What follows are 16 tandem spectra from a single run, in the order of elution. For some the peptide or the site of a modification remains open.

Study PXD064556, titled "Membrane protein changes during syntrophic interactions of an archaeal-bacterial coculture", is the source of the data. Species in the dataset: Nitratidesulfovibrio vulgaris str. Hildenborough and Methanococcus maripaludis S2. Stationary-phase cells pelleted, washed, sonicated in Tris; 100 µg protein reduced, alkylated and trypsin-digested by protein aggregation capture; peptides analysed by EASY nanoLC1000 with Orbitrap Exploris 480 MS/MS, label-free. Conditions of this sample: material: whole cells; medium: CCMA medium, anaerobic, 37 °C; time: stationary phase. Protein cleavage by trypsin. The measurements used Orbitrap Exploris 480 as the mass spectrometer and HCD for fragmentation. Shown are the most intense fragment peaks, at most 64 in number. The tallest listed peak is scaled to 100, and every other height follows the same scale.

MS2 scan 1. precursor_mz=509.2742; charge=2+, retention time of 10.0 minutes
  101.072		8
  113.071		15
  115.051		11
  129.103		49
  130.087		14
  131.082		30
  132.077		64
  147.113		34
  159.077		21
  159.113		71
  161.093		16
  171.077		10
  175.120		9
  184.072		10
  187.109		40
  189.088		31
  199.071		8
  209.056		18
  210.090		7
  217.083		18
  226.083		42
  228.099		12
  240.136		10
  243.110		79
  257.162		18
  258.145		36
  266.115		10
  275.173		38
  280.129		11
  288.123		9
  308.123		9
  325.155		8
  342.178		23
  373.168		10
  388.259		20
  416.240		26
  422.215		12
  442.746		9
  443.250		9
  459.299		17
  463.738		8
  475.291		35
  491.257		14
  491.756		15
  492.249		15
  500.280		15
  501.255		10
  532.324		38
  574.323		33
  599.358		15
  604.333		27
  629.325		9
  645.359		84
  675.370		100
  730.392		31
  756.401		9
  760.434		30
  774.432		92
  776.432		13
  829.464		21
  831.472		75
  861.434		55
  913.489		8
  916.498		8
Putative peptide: TSVMTHTIK (prob. 90%)
Modified residues: none | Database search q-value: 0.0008 | Source protein: ATP binding putative nickel incorporation protein (MMP0271, Q6M0J9)
Peak labels:
  147.113 y1
  599.358 y5
  730.392 y6
  829.464 y7
  916.498 y8
  189.088 b2
  129.103 y1-H2O
  130.087 y1-NH3
  171.077 b2-H2O
  161.093 a2
Probable second peptide in the scan: NQVAESIQK, 2+, precursor 508.77. Ions: b2 243.110, y2 275.173, b3 342.178, y3 388.259, y4 475.291, y5 604.333, y6 675.370

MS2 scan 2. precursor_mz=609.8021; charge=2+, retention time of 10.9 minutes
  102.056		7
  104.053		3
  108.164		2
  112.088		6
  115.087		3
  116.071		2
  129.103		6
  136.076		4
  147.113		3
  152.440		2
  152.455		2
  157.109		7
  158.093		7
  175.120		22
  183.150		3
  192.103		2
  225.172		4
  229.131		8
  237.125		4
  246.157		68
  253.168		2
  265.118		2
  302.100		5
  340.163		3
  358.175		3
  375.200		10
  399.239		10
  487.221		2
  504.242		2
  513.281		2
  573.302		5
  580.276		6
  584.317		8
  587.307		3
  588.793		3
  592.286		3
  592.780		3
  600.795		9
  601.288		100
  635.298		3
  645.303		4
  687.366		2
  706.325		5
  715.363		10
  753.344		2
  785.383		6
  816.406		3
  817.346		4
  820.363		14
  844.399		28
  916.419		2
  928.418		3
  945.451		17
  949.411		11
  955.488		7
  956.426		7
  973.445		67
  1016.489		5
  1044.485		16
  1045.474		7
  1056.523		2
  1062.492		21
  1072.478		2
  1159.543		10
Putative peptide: RIENAMEEAR (prob. 99%)
Modified residues: none | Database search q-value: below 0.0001 | Source protein: Ribosome maturation protein SDO1 (MMP0250, Q6M0M0)
Peak labels:
  175.120 y1
  246.157 y2
  375.200 y3
  504.242 y4
  706.325 y6
  820.363 y7
  949.411 y8
  1062.492 y9
  399.239 b3
  513.281 b4
  584.317 b5
  715.363 b6
  358.175 b6²⁺
  844.399 b7
  973.445 b8
  487.221 b8²⁺
  1044.485 b9
  157.109 y1-H2O
  158.093 y1-NH3
  229.131 y2-NH3
  1045.474 y9-NH3
  253.168 b2-NH3
  956.426 b8-NH3
  687.366 a6
  816.406 a7
  945.451 a8
  1016.489 a9
  600.795 prec-H2O²⁺
  601.288 prec-NH3²⁺
  102.056 immonium E
  104.053 immonium M
  112.088 immonium R-NH3

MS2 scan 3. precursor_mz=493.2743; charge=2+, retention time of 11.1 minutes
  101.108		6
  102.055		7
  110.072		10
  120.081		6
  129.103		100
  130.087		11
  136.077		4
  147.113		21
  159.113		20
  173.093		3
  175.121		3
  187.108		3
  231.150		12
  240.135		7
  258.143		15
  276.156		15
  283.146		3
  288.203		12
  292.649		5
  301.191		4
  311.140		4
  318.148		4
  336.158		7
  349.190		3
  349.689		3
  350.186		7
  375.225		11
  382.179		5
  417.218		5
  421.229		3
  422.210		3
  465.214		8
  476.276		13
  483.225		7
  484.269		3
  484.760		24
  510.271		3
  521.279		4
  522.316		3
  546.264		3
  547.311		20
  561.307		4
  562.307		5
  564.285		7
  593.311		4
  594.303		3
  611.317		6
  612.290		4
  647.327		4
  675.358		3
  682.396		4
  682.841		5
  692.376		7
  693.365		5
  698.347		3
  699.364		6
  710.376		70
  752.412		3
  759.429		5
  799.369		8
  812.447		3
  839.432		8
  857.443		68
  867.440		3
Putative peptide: KFYATVEK (prob. 99%)
Modified residues: none | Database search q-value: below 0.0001 | Source protein: Conserved hypothetical archaeal protein (MMP1637, Q6LWR9)
Peak labels:
  147.113 y1
  276.156 y2
  375.225 y3
  476.276 y4
  547.311 y5
  857.443 y7
  510.271 b4
  611.317 b5
  839.432 b7
  129.103 y1-H2O
  130.087 y1-NH3
  258.143 y2-H2O
  421.229 b3-H2O
  422.210 b3-NH3
  593.311 b5-H2O
  692.376 b6-H2O
  693.365 b6-NH3
  101.108 a1
  484.269 prec-H2O²⁺
  484.760 prec-NH3²⁺
  173.093 internal-AT
  283.146 internal-FY-CO
  311.140 internal-FY
  318.148 internal-YAT-H2O
  336.158 internal-YAT
  382.179 internal-FYA
  483.225 internal-FYAT
  102.055 immonium E
  120.081 immonium F
  136.077 immonium Y

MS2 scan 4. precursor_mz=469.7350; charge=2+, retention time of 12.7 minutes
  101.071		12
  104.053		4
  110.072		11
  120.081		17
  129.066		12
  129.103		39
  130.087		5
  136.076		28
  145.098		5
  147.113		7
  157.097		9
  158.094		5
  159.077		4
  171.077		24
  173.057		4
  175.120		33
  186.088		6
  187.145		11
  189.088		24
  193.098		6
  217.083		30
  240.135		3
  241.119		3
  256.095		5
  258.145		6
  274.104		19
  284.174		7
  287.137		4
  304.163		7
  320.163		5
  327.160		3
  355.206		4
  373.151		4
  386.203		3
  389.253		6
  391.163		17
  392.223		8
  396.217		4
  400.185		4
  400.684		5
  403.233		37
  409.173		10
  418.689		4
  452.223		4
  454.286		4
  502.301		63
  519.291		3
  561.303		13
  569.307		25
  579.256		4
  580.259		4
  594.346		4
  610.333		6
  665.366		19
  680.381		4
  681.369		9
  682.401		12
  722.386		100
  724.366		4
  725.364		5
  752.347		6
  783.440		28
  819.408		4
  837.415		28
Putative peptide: TDGYVVER (prob. 99%)
Modified residues: none | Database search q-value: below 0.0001 | Source protein: Digeranylgeranylglycerophospholipid reductase (MMP0388, Q6M083)
Peak labels:
  175.120 y1
  304.163 y2
  403.233 y3
  502.301 y4
  665.366 y5
  722.386 y6
  837.415 y7
  217.083 b2
  274.104 b3
  158.094 y1-NH3
  287.137 y2-NH3
  386.203 y3-NH3
  819.408 y7-H2O
  256.095 b3-H2O
  189.088 a2
  173.057 internal-DG
  320.163 internal-GYV
  136.076 immonium Y

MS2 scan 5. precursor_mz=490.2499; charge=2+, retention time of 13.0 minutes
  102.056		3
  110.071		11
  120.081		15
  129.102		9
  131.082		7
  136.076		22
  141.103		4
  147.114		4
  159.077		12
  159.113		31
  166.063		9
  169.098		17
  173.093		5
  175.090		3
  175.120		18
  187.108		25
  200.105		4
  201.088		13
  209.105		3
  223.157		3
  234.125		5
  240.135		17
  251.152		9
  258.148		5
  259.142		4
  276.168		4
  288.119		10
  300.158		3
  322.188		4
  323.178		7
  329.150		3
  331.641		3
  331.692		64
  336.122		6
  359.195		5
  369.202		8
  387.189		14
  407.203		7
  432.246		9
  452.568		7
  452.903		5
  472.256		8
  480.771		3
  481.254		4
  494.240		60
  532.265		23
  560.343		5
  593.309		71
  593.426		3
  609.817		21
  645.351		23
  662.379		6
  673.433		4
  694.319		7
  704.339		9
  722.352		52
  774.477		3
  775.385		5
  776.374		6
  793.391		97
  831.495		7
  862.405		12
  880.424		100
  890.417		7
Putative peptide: VSAEVSMTR (prob. 99%)
Modified residues: none | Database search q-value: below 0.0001 | Source protein: Archaeal glutamate synthase [NADPH] (gltB, Q6M137)
Peak labels:
  175.120 y1
  276.168 y2
  494.240 y4
  593.309 y5
  722.352 y6
  793.391 y7
  880.424 y8
  187.108 b2
  258.148 b3
  387.189 b4
  259.142 y2-NH3
  775.385 y7-H2O
  862.405 y8-H2O
  169.098 b2-H2O
  240.135 b3-H2O
  159.113 a2
  359.195 a4
  131.082 internal-SA-CO
  159.077 internal-SA
  173.093 internal-AE-CO
  201.088 internal-AE
  288.119 internal-SAE
  300.158 internal-AEV
  102.056 immonium E

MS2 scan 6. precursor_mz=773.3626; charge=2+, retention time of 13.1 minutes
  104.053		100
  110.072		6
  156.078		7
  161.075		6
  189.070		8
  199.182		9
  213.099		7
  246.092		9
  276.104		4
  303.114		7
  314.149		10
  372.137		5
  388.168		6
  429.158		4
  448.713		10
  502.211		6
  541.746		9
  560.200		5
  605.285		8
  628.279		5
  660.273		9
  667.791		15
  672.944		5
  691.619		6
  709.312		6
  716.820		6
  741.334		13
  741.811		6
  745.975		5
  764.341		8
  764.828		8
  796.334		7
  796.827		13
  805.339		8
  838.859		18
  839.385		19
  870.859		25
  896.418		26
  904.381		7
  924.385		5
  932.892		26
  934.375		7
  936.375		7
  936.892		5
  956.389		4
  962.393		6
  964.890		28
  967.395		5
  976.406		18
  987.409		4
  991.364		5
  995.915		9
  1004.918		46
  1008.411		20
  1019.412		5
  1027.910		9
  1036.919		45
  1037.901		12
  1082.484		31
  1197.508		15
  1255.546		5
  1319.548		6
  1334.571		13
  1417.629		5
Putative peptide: ILSEEEKDEM[Oxidation]IGH (prob. 90%)
Modified residues: oxidation on M10 | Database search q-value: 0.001 | Source protein: Methyl coenzyme M reductase, component A2 (atwA, Q6LZK7)
Peak labels:
  156.078 y1
  213.099 y2
  1319.548 y11
  660.273 y11²⁺
  716.820 y12²⁺
  1255.546 y11-CH4SO
  628.279 y11-CH4SO²⁺
  199.182 a2
  104.053 immonium M
  110.072 immonium H
Probable second peptide in the scan: GGMGSGMM[Oxidation]QMHDGEGPHRGQNM, 3+, precursor 773.31. Ions: b3 246.092, b4 303.114, y5 605.285, y8 896.418, y10 1082.484, y11 1197.508, y12 1334.571

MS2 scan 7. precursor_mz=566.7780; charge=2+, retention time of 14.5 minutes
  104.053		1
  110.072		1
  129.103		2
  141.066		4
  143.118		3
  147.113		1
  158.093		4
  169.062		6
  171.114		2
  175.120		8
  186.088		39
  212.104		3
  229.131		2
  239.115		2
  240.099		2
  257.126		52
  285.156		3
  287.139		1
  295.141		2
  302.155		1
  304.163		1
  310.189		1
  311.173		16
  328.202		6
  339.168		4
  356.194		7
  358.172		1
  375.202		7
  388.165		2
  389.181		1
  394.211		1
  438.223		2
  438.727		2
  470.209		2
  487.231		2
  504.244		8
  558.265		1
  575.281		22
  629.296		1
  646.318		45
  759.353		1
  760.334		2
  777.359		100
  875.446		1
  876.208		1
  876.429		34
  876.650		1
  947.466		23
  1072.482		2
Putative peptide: ANAVMAAEAER (prob. 99%)
Modified residues: none | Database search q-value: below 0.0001 | Source protein: UPF0324 membrane protein DVU_0943 (DVU_0943, Q72DI6)
Peak labels:
  175.120 y1
  304.163 y2
  375.202 y3
  504.244 y4
  575.281 y5
  646.318 y6
  777.359 y7
  389.181 y7²⁺
  876.429 y8
  947.466 y9
  186.088 b2
  257.126 b3
  356.194 b4
  487.231 b5
  287.139 y2-NH3
  358.172 y3-NH3
  759.353 y7-H2O
  760.334 y7-NH3
  169.062 b2-NH3
  239.115 b3-H2O
  240.099 b3-NH3
  339.168 b4-NH3
  470.209 b5-NH3
  158.093 a2
  229.131 a3
  328.202 a4
  143.118 internal-AV-CO
  171.114 internal-AV
  285.156 internal-NAV
  302.155 internal-AVM
  104.053 immonium M

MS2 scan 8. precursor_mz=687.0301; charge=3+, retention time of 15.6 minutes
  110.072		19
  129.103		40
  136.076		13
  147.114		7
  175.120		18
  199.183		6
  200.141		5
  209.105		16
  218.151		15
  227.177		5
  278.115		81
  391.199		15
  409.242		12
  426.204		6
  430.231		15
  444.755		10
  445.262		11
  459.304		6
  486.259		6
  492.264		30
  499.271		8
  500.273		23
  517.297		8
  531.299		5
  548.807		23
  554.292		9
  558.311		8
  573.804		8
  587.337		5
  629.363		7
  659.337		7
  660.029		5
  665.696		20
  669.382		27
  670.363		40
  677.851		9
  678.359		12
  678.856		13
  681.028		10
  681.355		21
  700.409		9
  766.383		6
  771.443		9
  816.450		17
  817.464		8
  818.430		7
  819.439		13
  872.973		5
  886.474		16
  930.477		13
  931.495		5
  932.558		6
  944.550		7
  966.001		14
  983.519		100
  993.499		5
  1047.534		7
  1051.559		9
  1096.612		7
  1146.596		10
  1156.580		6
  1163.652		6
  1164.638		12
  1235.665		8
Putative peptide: KADIEDENSLKEEVGVKR (prob. 90%)
Modified residues: none | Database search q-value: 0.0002 | Source protein: Conserved hypothetical archaeal protein (MMP0177, Q6M0U1)
Peak labels:
  175.120 y1
  459.304 y4
  816.450 y7
  944.550 y8
  872.973 y15²⁺
  930.477 y16²⁺
  966.001 y17²⁺
  200.141 b2
  681.028 prec-H2O³⁺
  681.355 prec-NH3³⁺

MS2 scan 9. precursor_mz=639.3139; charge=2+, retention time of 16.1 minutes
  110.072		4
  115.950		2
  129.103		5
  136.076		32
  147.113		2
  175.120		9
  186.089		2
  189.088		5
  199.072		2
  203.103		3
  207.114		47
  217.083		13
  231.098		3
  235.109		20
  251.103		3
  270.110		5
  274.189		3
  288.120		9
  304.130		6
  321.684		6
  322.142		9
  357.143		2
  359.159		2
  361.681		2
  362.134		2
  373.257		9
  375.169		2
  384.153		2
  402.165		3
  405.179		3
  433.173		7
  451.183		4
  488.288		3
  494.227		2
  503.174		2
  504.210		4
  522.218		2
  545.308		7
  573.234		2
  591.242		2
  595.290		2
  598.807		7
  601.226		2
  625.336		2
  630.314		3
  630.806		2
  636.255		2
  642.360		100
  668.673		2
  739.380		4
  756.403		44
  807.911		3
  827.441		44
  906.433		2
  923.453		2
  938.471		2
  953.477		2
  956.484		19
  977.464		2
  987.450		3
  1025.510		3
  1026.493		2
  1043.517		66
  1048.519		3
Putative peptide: AYSEANPGDVVR (prob. 99%)
Modified residues: none | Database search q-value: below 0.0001 | Source protein: FMN-dependent NADH:quinone oxidoreductase (azoR, Q728Q5)
Peak labels:
  175.120 y1
  274.189 y2
  373.257 y3
  488.288 y4
  545.308 y5
  642.360 y6
  321.684 y6²⁺
  756.403 y7
  827.441 y8
  956.484 y9
  1043.517 y10
  235.109 b2
  322.142 b3
  451.183 b4
  522.218 b5
  625.336 y6-NH3
  739.380 y7-NH3
  938.471 y9-H2O
  1025.510 y10-H2O
  1026.493 y10-NH3
  304.130 b3-H2O
  433.173 b4-H2O
  504.210 b5-H2O
  207.114 a2
  494.227 a5
  186.089 internal-AN
  189.088 internal-SE-CO
  199.072 internal-SE-H2O
  217.083 internal-SE
  251.103 internal-YS
  270.110 internal-PGD
  288.120 internal-SEA
  384.153 internal-NPGD
  402.165 internal-SEAN
  136.076 immonium Y

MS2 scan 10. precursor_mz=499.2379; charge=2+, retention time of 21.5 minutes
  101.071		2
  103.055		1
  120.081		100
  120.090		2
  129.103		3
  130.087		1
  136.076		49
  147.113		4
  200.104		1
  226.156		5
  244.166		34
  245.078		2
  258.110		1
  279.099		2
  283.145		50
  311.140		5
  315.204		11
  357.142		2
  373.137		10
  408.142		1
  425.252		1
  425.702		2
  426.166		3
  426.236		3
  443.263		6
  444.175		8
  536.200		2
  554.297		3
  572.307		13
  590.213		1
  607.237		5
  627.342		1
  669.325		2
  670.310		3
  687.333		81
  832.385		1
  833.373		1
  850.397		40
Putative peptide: YFQSGHMK (prob. 40%)
Peak labels:
  147.113 y1
  687.333 y6
  311.140 b2
  129.103 y1-H2O
  130.087 y1-NH3
  669.325 y6-H2O
  670.310 y6-NH3
  283.145 a2
  101.071 immonium Q
  120.081 immonium F
  136.076 immonium Y

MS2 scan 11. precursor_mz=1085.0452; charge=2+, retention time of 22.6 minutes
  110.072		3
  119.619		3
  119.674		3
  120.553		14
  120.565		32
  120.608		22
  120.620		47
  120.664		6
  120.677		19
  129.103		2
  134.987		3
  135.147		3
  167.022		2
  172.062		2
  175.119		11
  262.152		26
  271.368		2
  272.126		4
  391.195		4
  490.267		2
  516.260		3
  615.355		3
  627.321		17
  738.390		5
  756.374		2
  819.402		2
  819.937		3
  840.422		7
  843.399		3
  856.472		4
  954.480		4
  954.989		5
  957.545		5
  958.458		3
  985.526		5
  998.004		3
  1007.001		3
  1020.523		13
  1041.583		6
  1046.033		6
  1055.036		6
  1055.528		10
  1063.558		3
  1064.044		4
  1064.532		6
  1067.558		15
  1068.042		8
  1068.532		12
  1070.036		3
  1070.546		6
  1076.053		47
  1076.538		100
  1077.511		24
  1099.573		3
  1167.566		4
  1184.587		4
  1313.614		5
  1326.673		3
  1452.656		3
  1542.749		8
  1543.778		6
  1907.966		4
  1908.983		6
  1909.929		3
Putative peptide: EAAMIALRENINSEHVESR (prob. 99%)
Modified residues: none | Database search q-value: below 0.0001 | Source protein: CDC48 cell division cycle protein family member (MMP0176, Q6M0U2)
Peak labels:
  175.119 y1
  262.152 y2
  391.195 y3
  490.267 y4
  627.321 y5
  756.374 y6
  843.399 y7
  1184.587 y10
  1313.614 y11
  1020.523 y18²⁺
  272.126 b3
  856.472 b8
  985.526 b9
  1099.573 b10
  1326.673 b12
  1542.749 b14
  840.422 b15²⁺
  954.480 b17²⁺
  1452.656 y12-NH3
  1076.053 prec-H2O²⁺
  1076.538 prec-NH3²⁺
  110.072 immonium H
  954.989 b17²⁺ 13C

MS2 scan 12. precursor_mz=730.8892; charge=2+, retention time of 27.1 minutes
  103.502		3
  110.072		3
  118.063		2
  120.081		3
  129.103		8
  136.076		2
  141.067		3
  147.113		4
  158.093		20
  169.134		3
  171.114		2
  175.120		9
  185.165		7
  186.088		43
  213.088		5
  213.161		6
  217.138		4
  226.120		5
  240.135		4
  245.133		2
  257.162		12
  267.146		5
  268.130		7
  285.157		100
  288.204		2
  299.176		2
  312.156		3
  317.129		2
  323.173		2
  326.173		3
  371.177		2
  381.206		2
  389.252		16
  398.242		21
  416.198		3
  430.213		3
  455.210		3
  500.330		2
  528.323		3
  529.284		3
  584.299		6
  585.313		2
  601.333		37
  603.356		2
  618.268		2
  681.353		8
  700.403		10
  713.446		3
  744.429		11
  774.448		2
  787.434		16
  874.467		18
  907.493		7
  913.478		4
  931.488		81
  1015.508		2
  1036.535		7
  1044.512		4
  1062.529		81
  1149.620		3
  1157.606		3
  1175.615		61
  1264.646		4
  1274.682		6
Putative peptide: NAVIMGSSVPDTLR via the M+1 peak (prob. 90%)
Modified residues: none
Peak labels:
  175.120 y1
  288.204 y2
  389.252 y3
  601.333 y5
  700.403 y6
  787.434 y7
  874.467 y8
  931.488 y9
  1062.529 y10
  1175.615 y11
  1274.682 y12
  186.088 b2
  285.157 b3
  398.242 b4
  529.284 b5
  913.478 y9-H2O
  1044.512 y10-H2O
  1157.606 y11-H2O
  267.146 b3-H2O
  268.130 b3-NH3
  158.093 a2
  257.162 a3
  171.114 internal-AV
  185.165 internal-VI-CO
  213.088 internal-PD
  213.161 internal-VI
  217.138 internal-IM-CO
  245.133 internal-IM
  312.156 internal-VPD

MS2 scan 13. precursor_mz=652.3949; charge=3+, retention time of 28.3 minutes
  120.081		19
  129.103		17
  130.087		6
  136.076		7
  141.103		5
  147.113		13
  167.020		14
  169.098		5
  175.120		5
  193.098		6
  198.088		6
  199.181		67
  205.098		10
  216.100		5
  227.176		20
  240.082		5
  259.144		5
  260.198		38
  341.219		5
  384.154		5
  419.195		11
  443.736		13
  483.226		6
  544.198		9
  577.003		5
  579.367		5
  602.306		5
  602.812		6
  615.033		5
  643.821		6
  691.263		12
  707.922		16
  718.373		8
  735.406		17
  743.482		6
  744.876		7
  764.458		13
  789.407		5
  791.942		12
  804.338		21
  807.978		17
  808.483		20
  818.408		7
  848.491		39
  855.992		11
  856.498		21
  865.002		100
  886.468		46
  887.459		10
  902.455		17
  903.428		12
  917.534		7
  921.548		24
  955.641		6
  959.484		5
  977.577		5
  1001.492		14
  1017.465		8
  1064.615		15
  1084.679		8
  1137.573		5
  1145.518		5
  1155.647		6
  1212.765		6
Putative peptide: IINSLSDKEVILRVDLK (prob. 99%)
Modified residues: none | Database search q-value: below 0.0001 | Source protein: Uncharacterized protein (MMP0373, Q6M098)
Peak labels:
  147.113 y1
  260.198 y2
  743.482 y6
  955.641 y8
  1084.679 y9
  1212.765 y10
  707.922 y12²⁺
  764.458 y13²⁺
  807.978 y14²⁺
  865.002 y15²⁺
  577.003 y15³⁺
  921.548 y16²⁺
  227.176 b2
  341.219 b3
  848.491 b15²⁺
  129.103 y1-H2O
  130.087 y1-NH3
  855.992 y15-H2O²⁺
  199.181 a2
  808.483 y14²⁺ 13C
  856.498 y15-H2O²⁺ 13C
Probable second peptide in the scan: FGVDPASIDEVR, 2+, precursor 652.83. Ions: y1 175.120, b2 205.098, b4 419.195, y6 718.373, y8 886.468, y9 1001.492

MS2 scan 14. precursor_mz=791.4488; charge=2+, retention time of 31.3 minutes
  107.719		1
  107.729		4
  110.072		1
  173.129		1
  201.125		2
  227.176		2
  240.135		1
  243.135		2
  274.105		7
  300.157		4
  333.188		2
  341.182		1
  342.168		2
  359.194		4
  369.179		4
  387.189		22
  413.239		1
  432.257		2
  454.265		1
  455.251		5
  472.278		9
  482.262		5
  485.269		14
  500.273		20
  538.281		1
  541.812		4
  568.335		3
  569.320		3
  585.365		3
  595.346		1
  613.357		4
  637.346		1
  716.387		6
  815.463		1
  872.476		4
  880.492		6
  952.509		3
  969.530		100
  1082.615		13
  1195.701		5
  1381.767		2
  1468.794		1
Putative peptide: ISGELLPGVFHVSAR (prob. 99%)
Modified residues: none | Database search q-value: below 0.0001 | Source protein: Pyruvate:ferredoxin oxidoreductase (poR, Q726T1)
Peak labels:
  333.188 y3
  432.257 y4
  569.320 y5
  716.387 y6
  815.463 y7
  872.476 y8
  969.530 y9
  485.269 y9²⁺
  1082.615 y10
  541.812 y10²⁺
  1195.701 y11
  1381.767 y13
  1468.794 y14
  201.125 b2
  387.189 b4
  500.273 b5
  613.357 b6
  952.509 y9-NH3
  240.135 b3-H2O
  369.179 b4-H2O
  482.262 b5-H2O
  595.346 b6-H2O
  173.129 a2
  359.194 a4
  472.278 a5
  585.365 a6
  227.176 internal-LL
  243.135 internal-EL
  274.105 internal-SGE
  300.157 internal-GEL
  413.239 internal-GELL
  538.281 internal-PGVFH
  637.346 internal-PGVFHV
  110.072 immonium H

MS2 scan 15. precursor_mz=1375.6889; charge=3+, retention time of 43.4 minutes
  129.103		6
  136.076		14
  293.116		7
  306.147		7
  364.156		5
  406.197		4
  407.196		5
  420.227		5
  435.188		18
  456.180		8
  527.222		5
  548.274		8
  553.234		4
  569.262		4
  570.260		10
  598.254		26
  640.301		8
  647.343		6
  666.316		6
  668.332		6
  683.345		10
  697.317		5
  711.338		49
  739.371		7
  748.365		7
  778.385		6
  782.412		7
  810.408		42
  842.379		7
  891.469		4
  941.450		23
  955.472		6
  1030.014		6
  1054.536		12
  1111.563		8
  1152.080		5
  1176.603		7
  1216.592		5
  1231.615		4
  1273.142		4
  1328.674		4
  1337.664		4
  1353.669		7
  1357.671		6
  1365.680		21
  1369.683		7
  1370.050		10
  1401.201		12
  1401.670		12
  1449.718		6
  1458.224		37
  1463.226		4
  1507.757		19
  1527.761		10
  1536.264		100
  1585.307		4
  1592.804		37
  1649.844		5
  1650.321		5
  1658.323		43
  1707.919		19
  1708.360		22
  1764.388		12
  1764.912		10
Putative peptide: AAYEYLVMLGVNAGQLEMISYGKERPAVEGHGEAAWSK (prob. 90%)
Modified residues: none | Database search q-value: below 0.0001 | Source protein: Peptidoglycan-associated lipoprotein (pal, Q726K3)
Peak labels:
  420.227 y3
  748.365 y7
  1030.014 y19²⁺
  1152.080 y21²⁺
  1216.592 y22²⁺
  1273.142 y23²⁺
  1365.680 y25²⁺
  1401.201 y26²⁺
  1458.224 y27²⁺
  1507.757 y28²⁺
  1536.264 y29²⁺
  1592.804 y30²⁺
  1658.323 y31²⁺
  1764.388 y33²⁺
  306.147 b3
  435.188 b4
  598.254 b5
  711.338 b6
  810.408 b7
  941.450 b8
  1054.536 b9
  1111.563 b10
  1527.761 b28²⁺
  129.103 y1-H2O
  739.371 y14-NH3²⁺
  1328.674 y24-NH3²⁺
  1449.718 y27-NH3²⁺
  407.196 a4
  570.260 a5
  683.345 a6
  782.412 a7
  1369.683 prec-H2O³⁺
  293.116 internal-YE
  364.156 internal-AYE
  406.197 internal-EYL
  456.180 internal-YEY
  569.262 internal-YEYL
  136.076 immonium Y

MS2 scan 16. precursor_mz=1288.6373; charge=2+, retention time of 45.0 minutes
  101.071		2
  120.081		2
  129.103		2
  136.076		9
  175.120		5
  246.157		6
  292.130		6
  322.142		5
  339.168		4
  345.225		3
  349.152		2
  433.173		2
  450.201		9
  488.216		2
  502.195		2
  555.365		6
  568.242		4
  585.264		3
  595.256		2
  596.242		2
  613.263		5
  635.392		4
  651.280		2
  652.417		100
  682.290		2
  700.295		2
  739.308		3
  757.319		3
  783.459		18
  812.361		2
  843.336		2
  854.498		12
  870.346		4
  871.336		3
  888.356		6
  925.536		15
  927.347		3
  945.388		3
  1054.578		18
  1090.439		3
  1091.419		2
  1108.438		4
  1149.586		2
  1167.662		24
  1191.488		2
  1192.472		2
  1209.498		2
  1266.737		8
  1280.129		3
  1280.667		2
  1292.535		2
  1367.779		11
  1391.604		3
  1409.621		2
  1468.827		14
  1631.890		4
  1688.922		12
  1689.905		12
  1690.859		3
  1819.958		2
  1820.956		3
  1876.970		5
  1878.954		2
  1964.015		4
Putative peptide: TGYQYSGMGYTTVIEAAMPPLVAR (prob. 99%)
Modified residues: none | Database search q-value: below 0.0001 | Source protein: Tungsten containing formylmethanofuran dehydrogenase, subunit A (fwdA, Q6LXU8)
Peak labels:
  175.120 y1
  246.157 y2
  345.225 y3
  555.365 y5
  652.417 y6
  783.459 y7
  854.498 y8
  925.536 y9
  1054.578 y10
  1167.662 y11
  1266.737 y12
  1367.779 y13
  1468.827 y14
  1631.890 y15
  1688.922 y16
  1819.958 y17
  1876.970 y18
  1964.015 y19
  322.142 b3
  450.201 b4
  613.263 b5
  700.295 b6
  757.319 b7
  888.356 b8
  945.388 b9
  1108.438 b10
  1209.498 b11
  1409.621 b13
  635.392 y6-NH3
  433.173 b4-NH3
  595.256 b5-H2O
  596.242 b5-NH3
  682.290 b6-H2O
  739.308 b7-H2O
  870.346 b8-H2O
  871.336 b8-NH3
  1090.439 b10-H2O
  1091.419 b10-NH3
  1191.488 b11-H2O
  1192.472 b11-NH3
  1292.535 b12-H2O
  1391.604 b13-H2O
  1280.129 prec-NH3²⁺
  292.130 internal-YQ
  349.152 internal-GYQ
  101.071 immonium Q
  136.076 immonium Y
  1820.956 y17 13C